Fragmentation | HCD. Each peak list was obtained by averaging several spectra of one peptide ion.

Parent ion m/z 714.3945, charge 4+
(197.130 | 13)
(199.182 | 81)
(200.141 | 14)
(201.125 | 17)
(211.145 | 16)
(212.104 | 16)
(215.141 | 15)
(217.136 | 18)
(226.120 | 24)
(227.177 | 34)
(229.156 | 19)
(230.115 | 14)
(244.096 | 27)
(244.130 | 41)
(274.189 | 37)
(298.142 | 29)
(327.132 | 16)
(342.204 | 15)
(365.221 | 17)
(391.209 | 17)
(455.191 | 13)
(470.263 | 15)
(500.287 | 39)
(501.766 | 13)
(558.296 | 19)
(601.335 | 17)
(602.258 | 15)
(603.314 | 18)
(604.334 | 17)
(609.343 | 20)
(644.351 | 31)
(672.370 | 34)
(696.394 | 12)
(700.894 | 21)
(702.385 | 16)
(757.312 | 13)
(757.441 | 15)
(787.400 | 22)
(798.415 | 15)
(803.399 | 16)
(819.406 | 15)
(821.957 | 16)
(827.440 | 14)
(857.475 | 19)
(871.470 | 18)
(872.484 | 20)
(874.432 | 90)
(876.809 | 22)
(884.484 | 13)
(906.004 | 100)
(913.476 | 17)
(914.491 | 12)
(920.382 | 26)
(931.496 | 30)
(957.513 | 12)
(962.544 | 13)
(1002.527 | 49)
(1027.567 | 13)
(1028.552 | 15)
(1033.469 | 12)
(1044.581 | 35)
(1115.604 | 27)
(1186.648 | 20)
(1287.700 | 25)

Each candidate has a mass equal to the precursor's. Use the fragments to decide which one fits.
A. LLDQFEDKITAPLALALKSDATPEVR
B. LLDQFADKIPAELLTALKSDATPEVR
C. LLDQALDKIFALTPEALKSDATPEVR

LLDQFADKIPAELLTALKSDATPEVR, choice B. Matching b and y ions: 16 for A, 27 for B and 16 for C.

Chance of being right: 0.99
Labelled peaks:
197.130  internal-LT-H2O
199.182  a2
211.145  internal-IP
215.141  internal-LT
227.177  b2
244.096  internal-DQ
244.130  internal-DK
274.189  y2
298.142  internal-PAE
342.204  b3
470.263  b4
500.287  y4
501.766  y9 2+
601.335  y5
604.334  y17 3+
644.351  y12 2+
672.370  y6
700.894  y13 2+
757.441  y14 2+
787.400  y7
803.399  b7
821.957  y15 2+
857.475  y16 2+
874.432  y8
876.809  y24 3+
906.004  y17 2+
913.476  b8-H2O
914.491  y25 3+
931.496  b8
962.544  y18 2+
1002.527  y9
1044.581  b9
1115.604  y10
1186.648  y11
1287.700  y12